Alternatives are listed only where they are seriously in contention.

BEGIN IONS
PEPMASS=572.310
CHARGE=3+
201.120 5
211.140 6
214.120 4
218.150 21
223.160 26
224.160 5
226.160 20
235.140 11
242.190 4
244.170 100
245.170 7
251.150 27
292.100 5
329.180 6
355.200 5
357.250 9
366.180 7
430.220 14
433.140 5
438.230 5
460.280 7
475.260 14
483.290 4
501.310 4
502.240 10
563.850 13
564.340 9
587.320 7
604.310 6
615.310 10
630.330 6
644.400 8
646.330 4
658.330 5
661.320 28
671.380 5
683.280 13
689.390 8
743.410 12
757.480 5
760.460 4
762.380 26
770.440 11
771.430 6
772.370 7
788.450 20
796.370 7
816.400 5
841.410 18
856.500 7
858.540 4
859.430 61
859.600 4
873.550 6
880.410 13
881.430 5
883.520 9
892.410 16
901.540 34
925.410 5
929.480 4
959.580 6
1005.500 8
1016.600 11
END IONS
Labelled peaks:
m/z 475.26: y4
m/z 604.31: y5 +E
m/z 661.32: y6 +G
m/z 762.38: y7 +T
m/z 859.43: y8 +P
m/z 430.22: y8++
m/z 242.19: b2 +IK
m/z 743.41: b7
m/z 856.50: b8 +I
m/z 841.41: y8-H2O
m/z 218.15: b4-NH3++
m/z 292.10: int. GSM(ox)
m/z 355.20: int. PLGS
Match: IKPLGSM(ox)IPTGETQAR
Probability: 80%
Next best: IKP(ox)LGSMIPTGETQAR (prob. 10%)
Protein match: Flavin-containing monooxygenase 1 (Fmo1, P36365) | Position in protein: 372-387 | Protein's organism: Rattus norvegicus | Precursor neutral mass: 1713.908 Da

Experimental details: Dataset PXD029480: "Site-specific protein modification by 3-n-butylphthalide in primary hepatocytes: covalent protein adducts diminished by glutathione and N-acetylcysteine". Taxonomy: Rattus norvegicus. Enzymatic digestion was performed using trypsin. What were the spectra measured on? Q Exactive HF-X.